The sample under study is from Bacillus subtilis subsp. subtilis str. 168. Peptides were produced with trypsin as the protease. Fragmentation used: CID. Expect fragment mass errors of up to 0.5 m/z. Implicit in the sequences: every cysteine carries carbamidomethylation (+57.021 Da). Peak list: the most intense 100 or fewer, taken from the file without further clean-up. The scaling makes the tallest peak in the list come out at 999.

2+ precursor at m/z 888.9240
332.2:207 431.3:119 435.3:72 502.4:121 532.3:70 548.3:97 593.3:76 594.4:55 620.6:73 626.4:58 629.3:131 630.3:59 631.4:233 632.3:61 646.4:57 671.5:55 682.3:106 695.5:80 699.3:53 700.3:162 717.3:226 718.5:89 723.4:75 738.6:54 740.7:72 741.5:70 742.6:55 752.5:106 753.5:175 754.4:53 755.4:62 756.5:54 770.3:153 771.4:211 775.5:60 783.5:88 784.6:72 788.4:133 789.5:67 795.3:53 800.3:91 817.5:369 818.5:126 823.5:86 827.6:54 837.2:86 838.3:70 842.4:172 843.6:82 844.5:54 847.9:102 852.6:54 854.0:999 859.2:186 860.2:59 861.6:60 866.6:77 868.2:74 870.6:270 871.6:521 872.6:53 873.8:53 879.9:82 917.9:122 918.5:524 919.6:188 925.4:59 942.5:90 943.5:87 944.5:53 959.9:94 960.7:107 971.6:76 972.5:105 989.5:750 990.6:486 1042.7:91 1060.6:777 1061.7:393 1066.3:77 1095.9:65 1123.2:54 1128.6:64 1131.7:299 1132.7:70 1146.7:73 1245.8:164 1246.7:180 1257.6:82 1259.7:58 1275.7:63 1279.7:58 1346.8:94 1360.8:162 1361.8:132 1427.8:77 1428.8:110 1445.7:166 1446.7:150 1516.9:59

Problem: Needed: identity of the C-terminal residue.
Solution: K, that is, lysine.

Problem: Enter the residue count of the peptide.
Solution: The peptide is 17 residues long.

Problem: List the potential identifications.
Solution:
  STDLDNAAATWEAVANK (confidence 99%)

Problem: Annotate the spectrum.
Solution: 332.2 y3, 431.3 y4, 502.4 y5, 532.3 b5, 629.3 b6-NH3, 630.3 b6-NH3 13C, 631.4 y6, 632.3 y6 13C, 646.4 b6, 699.3 b7-H2O, 700.3 b7-NH3, 717.3 b7, 718.5 b7 13C, 770.3 b8-H2O, 771.4 b8-NH3, 788.4 b8, 789.5 b8 13C, 817.5 y7, 818.5 y7 13C, 842.4 b9-NH3, 843.6 b9-NH3 13C, 879.9 precursor-H2O++, 918.5 y8, 919.6 y8 13C, 942.5 b10-H2O, 971.6 y9-H2O, 972.5 y9-NH3, 989.5 y9, 990.6 y9 13C, 1060.6 y10, 1061.7 y10 13C, 1128.6 b11-H2O, 1131.7 y11, 1132.7 y11 13C, 1146.7 b11, 1245.8 y12, 1257.6 b12-H2O, 1275.7 b12, 1360.8 y13, 1361.8 y13 13C, 1427.8 b14-H2O, 1445.7 b14, 1446.7 b14 13C

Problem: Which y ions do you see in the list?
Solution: y3, y4, y5, y6, y7, y8, y9, y10, y11, y12 and y13.

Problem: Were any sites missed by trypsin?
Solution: No missed sites.

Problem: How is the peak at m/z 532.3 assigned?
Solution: m/z 532.3 is labelled b5, which refers to the first 5 residues (STDLD), charge 1+.

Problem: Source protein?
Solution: SPbeta prophage-derived pesticidal crystal protein-like YokG (yokG, O32000), residues 330 to 346.